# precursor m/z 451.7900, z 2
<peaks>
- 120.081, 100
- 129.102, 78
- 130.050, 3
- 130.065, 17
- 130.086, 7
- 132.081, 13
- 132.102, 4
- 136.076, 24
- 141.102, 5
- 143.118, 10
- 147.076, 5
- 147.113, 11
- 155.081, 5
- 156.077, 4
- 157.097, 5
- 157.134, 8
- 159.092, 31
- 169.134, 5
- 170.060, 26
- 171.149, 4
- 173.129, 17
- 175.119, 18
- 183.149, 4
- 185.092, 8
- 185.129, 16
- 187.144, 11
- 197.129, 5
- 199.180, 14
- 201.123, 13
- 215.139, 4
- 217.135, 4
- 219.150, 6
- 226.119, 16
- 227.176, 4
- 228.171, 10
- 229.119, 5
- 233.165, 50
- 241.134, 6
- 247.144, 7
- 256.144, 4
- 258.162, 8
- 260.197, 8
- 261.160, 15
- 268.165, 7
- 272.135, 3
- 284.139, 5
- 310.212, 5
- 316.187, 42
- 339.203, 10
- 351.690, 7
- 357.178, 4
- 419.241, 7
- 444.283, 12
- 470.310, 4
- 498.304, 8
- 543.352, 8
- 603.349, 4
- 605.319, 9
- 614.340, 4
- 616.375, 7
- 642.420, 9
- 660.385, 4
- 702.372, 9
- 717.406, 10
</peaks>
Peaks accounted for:
  120.08 imm. F
  132.10 y1
  201.12 y2-H2O
  233.17 a2
  261.16 b2
  316.19 y3
  444.28 y4
  543.35 y5
  642.42 y6
Proposed peptide: LFVVKPSL
Estimated confidence: 99%
Precursor mass error: +1.9 ppm; Backbone bonds with an ion: 5 of 7; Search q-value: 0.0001; Protein's organism: Mus musculus

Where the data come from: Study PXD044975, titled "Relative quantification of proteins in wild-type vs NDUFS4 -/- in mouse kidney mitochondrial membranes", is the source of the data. Source organism: Mus musculus. Recorded for this sample: material: kidney mitochondrial membranes; genotype: Ndufs4 knockout (-/-); health: Leigh syndrome model; time: age 4-5 weeks. Digest: trypsin. Which instrument and fragmentation? Q Exactive HF and HCD.